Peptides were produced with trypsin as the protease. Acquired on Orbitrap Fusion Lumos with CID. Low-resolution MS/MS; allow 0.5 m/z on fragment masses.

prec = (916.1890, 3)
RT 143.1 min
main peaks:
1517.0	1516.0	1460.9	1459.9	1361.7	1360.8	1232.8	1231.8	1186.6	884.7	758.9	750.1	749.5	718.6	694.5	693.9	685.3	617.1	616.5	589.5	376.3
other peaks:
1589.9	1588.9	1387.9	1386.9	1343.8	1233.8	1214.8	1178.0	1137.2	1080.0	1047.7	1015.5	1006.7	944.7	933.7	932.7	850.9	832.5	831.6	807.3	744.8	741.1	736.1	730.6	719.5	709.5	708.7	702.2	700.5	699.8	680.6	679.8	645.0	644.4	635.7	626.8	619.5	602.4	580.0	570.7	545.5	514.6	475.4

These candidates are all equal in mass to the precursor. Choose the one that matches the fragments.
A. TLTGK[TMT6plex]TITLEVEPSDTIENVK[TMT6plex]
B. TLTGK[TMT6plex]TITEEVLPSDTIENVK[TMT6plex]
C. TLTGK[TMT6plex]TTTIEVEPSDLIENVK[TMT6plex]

A, which is TLTGK[TMT6plex]TITLEVEPSDTIENVK[TMT6plex]. Counting the matched b and y ions gives 26 for A, 19 for B and 12 for C.

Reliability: confident, 99%
Fragment assignments:
376.3,y1+
475.4,y2+
580.0,b9++
589.5,y3+
616.5,y9++
644.4,b10++
685.3,b11-H2O++
693.9,b11++
700.5,y4-H2O+
718.6,y4+
719.5,y4+ isotope
730.6,y11++ or b5+
749.5,b12-H2O++
758.9,b12++
831.6,y5+ or b6+
932.7,y6+
933.7,y6+ isotope
944.7,b7+
1015.5,b17++
1047.7,y7+
1186.6,b20++
1214.8,y9-NH3+
1231.8,y9+
1232.8,y9+ isotope
1343.8,y10-NH3+
1360.8,y10+
1361.7,y10+ isotope
1386.9,b11+
1459.9,y11+
1460.9,y11+ isotope
1516.0,b12+
1588.9,y12+
1589.9,y12+ isotope